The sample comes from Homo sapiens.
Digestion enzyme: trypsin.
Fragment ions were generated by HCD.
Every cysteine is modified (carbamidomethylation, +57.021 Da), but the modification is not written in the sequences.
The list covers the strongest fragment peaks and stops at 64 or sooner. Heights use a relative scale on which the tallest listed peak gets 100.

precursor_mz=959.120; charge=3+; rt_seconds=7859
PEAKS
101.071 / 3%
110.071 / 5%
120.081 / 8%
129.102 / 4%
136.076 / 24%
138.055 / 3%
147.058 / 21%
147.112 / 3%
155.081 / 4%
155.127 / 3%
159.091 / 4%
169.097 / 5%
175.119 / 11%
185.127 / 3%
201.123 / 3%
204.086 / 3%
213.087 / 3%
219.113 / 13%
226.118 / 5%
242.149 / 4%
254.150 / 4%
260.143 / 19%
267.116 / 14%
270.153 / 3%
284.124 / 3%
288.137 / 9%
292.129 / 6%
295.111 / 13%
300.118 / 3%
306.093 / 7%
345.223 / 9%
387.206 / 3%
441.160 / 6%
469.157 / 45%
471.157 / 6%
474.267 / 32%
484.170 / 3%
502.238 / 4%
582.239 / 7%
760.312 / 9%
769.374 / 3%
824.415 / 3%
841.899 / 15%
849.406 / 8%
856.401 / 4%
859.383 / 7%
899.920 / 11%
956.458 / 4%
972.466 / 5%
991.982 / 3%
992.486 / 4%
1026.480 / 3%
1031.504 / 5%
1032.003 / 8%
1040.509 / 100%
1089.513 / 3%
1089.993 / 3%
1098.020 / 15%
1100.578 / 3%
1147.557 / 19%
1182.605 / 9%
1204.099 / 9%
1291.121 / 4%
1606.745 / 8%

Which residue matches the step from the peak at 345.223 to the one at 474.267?
A residue mass of 129.043, that of glutamate (E), matches the observed gap of 129.044.

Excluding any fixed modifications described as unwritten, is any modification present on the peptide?
Yes, the peptide has carbamylation on the N-terminus.

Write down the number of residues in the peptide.
26 residues long.

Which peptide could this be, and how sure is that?
[+43.0058]-YMMIVDPAISSSGPAGSYRPYDEGLR
Chance of being right: 0.99
Also possible: nothing close

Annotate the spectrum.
{"175.119": "y1", "345.223": "y3", "474.267": "y4", "849.406": "y7", "769.374": "y14^2", "856.401": "y16^2", "899.920": "y17^2", "956.458": "y18^2", "991.982": "y19^2", "1040.509": "y20^2", "1098.020": "y21^2", "1147.557": "y22^2", "1204.099": "y23^2", "469.157": "b3", "582.239": "b4", "1606.745": "y15-H2O", "1031.504": "y20-H2O^2", "1032.003": "y20-NH3^2", "1089.513": "y21-NH3^2", "441.160": "a3", "155.081": "int. GP", "169.097": "int. PA", "185.127": "int. AI", "201.123": "int. IS", "213.087": "int. DP", "226.118": "int. GPA", "284.124": "int. DPA", "136.076": "immonium Y", "992.486": "y19^2+i"}